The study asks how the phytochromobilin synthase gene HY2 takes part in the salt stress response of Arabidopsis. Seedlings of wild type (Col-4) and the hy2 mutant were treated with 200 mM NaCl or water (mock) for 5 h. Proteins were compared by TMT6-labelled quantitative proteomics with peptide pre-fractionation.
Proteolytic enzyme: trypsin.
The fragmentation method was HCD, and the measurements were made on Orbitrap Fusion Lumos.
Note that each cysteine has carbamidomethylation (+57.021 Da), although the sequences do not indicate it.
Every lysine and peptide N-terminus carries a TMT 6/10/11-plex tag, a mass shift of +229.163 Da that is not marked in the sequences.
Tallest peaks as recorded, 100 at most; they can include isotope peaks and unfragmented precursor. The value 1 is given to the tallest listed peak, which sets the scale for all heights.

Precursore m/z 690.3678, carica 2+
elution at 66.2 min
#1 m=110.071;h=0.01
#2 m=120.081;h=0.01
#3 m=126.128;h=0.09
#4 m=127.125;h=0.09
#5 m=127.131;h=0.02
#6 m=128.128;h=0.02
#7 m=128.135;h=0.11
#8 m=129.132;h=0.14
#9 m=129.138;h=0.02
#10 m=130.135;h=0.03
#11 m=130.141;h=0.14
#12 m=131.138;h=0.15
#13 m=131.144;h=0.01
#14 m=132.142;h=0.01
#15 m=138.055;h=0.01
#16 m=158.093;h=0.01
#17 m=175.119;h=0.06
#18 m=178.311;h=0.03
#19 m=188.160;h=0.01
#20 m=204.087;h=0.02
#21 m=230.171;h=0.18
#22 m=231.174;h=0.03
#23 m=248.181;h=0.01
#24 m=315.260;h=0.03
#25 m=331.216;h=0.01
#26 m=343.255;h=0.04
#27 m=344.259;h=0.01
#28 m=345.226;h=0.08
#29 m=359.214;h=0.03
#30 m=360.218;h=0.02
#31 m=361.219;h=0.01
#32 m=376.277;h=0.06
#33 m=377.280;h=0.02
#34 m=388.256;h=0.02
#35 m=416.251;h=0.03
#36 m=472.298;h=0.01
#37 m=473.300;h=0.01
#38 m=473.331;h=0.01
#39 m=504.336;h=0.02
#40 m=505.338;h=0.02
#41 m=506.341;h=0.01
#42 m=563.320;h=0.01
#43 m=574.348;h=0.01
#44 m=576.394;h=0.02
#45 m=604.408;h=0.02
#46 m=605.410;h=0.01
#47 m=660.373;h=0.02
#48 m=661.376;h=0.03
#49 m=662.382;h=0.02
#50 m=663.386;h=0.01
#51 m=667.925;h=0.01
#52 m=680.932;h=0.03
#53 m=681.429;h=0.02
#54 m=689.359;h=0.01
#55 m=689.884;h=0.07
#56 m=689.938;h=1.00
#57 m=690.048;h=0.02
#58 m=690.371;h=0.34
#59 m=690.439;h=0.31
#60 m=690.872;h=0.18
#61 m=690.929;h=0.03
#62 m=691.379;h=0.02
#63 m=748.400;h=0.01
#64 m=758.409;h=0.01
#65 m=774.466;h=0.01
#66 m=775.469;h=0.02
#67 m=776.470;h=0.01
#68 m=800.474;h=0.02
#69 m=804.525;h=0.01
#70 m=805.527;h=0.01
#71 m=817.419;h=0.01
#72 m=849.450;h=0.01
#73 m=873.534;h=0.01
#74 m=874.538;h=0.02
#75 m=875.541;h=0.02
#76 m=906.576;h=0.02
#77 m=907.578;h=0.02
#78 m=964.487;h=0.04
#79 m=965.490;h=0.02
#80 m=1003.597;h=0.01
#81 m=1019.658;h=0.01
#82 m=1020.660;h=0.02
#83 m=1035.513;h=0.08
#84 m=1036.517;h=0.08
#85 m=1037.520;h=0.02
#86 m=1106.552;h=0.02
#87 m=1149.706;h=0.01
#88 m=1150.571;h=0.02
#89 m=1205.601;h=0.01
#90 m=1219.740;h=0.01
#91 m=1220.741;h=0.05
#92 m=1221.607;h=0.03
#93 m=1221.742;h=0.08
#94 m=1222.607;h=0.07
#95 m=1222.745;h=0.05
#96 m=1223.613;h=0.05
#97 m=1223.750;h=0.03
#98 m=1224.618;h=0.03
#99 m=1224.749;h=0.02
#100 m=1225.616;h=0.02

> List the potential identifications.
WFQGTADAVR
Est. probability: 0.99

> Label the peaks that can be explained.
prec^2: 690.37
cleaved tag: 230.17
prec^2 M+1: 690.87
reporter: 131.14
reporter: 129.13
reporter: 130.14
reporter: 128.14
reporter: 127.13
reporter: 126.13
y3: 345.23
b7: 1035.51
b7 M+1: 1036.52
y1: 175.12
y9: 964.49
b1: 416.25
cleaved tag M+1: 231.17
reporter: 130.14
b8: 1106.55
prec^2 M+2: 691.38
reporter: 129.14
reporter: 127.13
reporter: 128.13
a1: 388.26
b7 M+2: 1037.52
y9 M+1: 965.49
b2: 563.32
reporter: 131.14
reporter M+1: 132.14
b5: 849.45
F immonium: 120.08
y1-17: 158.09
y8: 817.42
b4: 748.40

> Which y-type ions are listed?
y1, y3, y8 and y9.

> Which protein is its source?
Glucose-1-phosphate adenylyltransferase small subunit, chloroplastic (APS1, P55228), residues 185 to 194 (shared; other genes: 13).

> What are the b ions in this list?
b1, b2, b4, b5, b7 and b8.

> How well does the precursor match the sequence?
Theoretical m/z = 690.3671, thus error = +1.0 ppm.